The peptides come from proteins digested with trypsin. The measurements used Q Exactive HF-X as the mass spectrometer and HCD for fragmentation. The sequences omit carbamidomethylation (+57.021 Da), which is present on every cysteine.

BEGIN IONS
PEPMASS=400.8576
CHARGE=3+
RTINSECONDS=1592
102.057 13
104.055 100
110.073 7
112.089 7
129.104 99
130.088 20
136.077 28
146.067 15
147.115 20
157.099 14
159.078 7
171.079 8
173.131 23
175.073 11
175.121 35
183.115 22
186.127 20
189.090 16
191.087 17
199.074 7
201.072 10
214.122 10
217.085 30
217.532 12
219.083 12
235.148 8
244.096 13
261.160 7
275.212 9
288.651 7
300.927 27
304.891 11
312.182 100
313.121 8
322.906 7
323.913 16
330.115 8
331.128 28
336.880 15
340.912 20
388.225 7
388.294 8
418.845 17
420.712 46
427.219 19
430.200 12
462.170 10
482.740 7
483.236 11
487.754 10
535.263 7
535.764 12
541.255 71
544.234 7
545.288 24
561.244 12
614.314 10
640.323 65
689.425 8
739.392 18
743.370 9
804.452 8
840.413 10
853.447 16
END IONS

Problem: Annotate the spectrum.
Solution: 102.057: E immonium, 104.055: M immonium, 110.073: H immonium, 112.089: R-NH3 immonium, 175.121: y1, 191.087: a2, 201.072: b2-H2O, 219.083: b2, 312.182: y2, 330.115: b3-H2O, 331.128: SEN internal, 427.219: y7^2+, 430.200: SENV internal, 462.170: b4, 482.740: y8-H2O^2+, 483.236: y8-NH3^2+, 535.263: y9^2+, 541.255: y4, 561.244: b5, 640.323: y5, 739.392: y6, 853.447: y7

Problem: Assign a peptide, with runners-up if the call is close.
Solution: MSENVVNDHR
Reliability: high

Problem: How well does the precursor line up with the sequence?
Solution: Against the calculated m/z of 400.8524, the error is +13.0 ppm.

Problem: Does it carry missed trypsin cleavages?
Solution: None were missed.

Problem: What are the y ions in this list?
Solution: y1, y2, y4, y5, y6, y7 and y9.